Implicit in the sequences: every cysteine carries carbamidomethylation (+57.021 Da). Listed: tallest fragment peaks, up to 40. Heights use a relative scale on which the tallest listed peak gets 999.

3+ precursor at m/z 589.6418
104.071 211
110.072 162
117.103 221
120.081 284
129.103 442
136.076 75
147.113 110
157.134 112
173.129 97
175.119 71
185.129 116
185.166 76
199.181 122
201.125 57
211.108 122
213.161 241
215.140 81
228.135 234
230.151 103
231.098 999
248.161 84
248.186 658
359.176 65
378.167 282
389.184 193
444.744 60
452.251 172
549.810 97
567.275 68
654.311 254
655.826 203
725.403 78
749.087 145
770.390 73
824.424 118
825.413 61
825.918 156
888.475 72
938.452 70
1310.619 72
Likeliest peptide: VQTKPGFANGLSDGFTK 99%
Mods: none | Chemical formula: C79H123N21O25 | Matched intensity: 38% | Backbone bonds with an ion: 9 of 16 | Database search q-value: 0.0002 | From protein: Uncharacterized protein (AXG93_4831s1300, A0A176W8F7) | Protein positions: 219-235 | Organism: Marchantia polymorpha | Order not shown by the fragments: V1-Q2, T3-K4, P5-A8, G10-L11, G14-F15
Matched peaks:
y1	147.113
y2	248.161
y4	452.251
y5	567.275
y6	654.311
y8	824.424
y9	938.452
y13	1310.619
y13^2+	655.826
y15^2+	770.390
b2	228.135
y1-H2O	129.103
y2-H2O	230.151
y16-H2O^2+	825.413
y16-NH3^2+	825.918
b2-NH3	211.108
imm F	120.081

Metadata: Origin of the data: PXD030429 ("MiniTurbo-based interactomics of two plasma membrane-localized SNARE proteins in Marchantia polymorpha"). Sample origin: Marchantia polymorpha. Protein cleavage by trypsin. Fragmentation was carried out by HCD, with Q Exactive as the instrument.